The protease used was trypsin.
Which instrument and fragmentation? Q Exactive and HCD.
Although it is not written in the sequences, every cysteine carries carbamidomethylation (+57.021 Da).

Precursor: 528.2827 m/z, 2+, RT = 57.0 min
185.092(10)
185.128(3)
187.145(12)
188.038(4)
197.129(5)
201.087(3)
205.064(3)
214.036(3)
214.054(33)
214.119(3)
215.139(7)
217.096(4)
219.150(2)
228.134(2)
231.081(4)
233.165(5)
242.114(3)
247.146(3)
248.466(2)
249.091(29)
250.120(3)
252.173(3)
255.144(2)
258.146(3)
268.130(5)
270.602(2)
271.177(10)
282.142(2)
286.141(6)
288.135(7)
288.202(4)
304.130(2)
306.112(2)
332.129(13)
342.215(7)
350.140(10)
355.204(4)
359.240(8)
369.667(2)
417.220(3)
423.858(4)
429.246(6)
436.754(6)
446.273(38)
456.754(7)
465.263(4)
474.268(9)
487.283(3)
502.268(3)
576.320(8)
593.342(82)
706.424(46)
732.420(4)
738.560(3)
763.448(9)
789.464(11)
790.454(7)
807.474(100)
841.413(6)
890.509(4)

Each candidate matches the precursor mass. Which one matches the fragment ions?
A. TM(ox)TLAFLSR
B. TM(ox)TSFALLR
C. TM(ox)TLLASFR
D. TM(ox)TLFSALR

Option D, TM(ox)TLFSALR. Matches among the b and y ions: 5 for A, 5 for B, 5 for C and 8 for D.

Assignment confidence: 0.99
Assignments: 288.202 y2; 359.240 y3; 446.273 y4; 593.342 y5; 706.424 y6; 807.474 y7; 249.091 b2; 350.140 b3; 271.177 y2-17; 342.215 y3-17; 429.246 y4-17; 576.320 y5-17; 789.464 y7-18; 790.454 y7-17; 890.509 y8-64; 185.092 b2-64; 231.081 b2-18; 286.141 b3-64; 332.129 b3-18; 185.128 AL internal; 187.145 TL-28 internal; 197.129 TL-18 internal; 215.139 TL internal